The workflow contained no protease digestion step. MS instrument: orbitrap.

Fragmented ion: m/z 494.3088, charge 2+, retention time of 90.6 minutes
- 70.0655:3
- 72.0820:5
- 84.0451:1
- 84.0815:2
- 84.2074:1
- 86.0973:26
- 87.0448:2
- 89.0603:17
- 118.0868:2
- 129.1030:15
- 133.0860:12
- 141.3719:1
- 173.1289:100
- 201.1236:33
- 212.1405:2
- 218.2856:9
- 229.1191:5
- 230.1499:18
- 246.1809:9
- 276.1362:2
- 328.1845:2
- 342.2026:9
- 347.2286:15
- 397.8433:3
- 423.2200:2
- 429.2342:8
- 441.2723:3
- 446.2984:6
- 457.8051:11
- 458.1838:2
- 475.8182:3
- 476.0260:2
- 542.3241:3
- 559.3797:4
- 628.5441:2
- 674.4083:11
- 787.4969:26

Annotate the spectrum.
{"imm(V)": 72.0820, "imm(K-NH3)": 84.0815, "imm(L/I)": 86.0973, "y1+": 118.0868, "a2+": 173.1289, "b2+": 201.1236, "internal TK-H2O": 212.1405, "internal LD": 229.1191, "internal TK": 230.1499, "y2+": 246.1809, "internal DIV": 328.1845, "internal ILD": 342.2026, "y3+": 347.2286, "b4+": 429.2342, "internal LDIV": 441.2723, "y4+": 446.2984, "b5+": 542.3241, "y5+": 559.3797, "y6+": 674.4083, "y7+": 787.4969}

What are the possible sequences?
SILDIVTKV [99%]

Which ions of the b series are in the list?
b2, b4 and b5.

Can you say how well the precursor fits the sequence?
Theoretical m/z 494.3079; mass error +1.9 ppm.

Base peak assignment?
m/z 173.1289 is identified as a2+, representing the first 2 residues (SI), charge 1+, minus CO.

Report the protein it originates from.
Raftlin-2 (RFTN2, Q52LD8), residues 58 to 66.